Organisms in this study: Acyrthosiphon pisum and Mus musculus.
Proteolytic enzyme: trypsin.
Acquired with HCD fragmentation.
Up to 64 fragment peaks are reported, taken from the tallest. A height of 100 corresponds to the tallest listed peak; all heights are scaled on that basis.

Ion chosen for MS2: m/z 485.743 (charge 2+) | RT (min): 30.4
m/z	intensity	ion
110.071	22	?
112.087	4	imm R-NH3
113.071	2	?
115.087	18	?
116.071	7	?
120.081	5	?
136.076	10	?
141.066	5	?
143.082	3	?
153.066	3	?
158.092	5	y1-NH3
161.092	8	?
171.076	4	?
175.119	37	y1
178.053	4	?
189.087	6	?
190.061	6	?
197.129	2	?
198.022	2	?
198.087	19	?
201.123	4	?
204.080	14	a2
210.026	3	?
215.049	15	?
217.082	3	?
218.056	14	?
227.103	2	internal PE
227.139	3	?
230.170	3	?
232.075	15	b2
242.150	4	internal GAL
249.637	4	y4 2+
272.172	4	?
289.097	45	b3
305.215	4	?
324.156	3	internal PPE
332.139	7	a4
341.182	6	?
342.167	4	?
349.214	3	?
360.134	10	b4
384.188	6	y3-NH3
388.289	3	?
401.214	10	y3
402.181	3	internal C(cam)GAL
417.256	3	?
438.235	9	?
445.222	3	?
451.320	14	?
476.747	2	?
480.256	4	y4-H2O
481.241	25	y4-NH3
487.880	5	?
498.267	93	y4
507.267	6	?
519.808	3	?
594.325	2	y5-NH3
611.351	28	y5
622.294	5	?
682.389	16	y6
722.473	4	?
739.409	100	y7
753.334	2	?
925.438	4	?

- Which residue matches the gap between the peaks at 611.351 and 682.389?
  Observed difference: 71.038. Matching residue: alanine (A). Residue mass: 71.037.

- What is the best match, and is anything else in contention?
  {"AC(cam)GALPPER": "almost certain, 99%"}

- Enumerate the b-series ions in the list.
  b2, b3 and b4.

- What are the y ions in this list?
  y1, y3, y4, y5, y6 and y7.

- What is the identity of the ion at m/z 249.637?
  m/z 249.637 is due to y4 2+, that is, the last 4 residues (PPER), charge 2+.

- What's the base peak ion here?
  That peak, m/z 739.409, is y7: the last 7 residues (GALPPER), charge 1+.